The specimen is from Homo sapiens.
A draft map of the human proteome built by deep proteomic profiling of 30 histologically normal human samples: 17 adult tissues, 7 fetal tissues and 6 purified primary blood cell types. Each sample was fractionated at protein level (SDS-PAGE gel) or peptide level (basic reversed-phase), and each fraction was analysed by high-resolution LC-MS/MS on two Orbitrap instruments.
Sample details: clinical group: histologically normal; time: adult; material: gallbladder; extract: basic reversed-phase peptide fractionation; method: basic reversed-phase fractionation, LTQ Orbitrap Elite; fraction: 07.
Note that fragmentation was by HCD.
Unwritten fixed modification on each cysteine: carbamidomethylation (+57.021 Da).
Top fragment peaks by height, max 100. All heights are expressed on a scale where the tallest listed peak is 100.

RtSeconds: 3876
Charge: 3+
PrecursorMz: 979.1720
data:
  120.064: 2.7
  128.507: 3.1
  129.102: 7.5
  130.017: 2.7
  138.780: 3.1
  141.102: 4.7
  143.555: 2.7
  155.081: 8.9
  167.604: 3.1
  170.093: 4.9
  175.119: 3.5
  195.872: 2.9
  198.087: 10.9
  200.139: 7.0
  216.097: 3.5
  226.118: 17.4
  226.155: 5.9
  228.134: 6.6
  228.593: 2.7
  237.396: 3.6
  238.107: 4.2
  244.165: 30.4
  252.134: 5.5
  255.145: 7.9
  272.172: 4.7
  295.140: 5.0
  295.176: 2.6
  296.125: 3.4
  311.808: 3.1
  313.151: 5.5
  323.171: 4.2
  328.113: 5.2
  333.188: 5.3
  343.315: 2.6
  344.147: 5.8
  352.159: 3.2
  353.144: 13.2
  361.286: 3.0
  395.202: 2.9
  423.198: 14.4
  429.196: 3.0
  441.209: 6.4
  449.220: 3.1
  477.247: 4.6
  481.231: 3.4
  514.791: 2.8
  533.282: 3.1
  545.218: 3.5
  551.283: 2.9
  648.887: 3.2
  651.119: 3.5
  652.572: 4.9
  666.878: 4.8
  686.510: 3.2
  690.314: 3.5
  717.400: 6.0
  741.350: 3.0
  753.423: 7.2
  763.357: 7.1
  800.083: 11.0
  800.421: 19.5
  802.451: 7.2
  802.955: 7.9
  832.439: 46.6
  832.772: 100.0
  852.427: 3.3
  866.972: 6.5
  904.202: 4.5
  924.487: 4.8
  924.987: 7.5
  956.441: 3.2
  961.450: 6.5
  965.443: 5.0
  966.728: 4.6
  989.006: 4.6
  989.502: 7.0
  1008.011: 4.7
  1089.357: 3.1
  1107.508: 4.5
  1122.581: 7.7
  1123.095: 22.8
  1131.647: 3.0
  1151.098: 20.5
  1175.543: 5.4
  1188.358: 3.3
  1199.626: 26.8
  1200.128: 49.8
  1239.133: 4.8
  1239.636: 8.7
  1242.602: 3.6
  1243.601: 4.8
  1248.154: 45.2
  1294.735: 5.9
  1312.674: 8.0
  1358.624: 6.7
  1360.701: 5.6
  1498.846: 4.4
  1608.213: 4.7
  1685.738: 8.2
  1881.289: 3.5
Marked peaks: y(1) +R (175.119), y(2) +P (272.172), y(13)++ (666.878), y(14)++ +T (717.400), y(16)++ +VA (802.451), y(17)++ +E (866.972), y(18)++ +D (924.487), y(19)++ +E (989.006), y(22)++ +PGL (1122.581), y(23)++ +G (1151.098), y(24)++ +P (1199.626), y(25)++ +P (1248.154), y(28)++ +PGA (1360.701), b(2) +QS (216.097), b(3) +P (313.151), b(5) +GA (441.209), y(2)-NH3 (255.145), y(25)-NH3++ (1239.636), b(2)-H2O (198.087), b(3)-H2O (295.140), b(3)-NH3 (296.125), b(4)-H2O (352.159), b(4)-NH3 (353.144), b(5)-H2O (423.198), internal PGA (226.118), internal PPG (252.134), internal PGAP (323.171), internal DEV (344.147), internal PGAPPG (477.247), internal PGPGLE (551.283), y(16)++ isotope (802.955), y(18)++ isotope (924.987), y(19)++ isotope (989.502), y(24)++ isotope (1200.128)
Best hit: QSPGAPPGPGLEDEVATPAAPRPGFPAVPR
Assignment confidence: 90%
Not ruled out: none in contention
Molecular formula: C131H203N37O40
Monoisotopic mass: 2934.4988 Da
Mass error: -1.6 ppm
Bond coverage: 14 of 29
Organism: Homo sapiens
Order not shown by the fragments: Q1-S2, G4-A5, P9-L11, V15-A16, P18-V28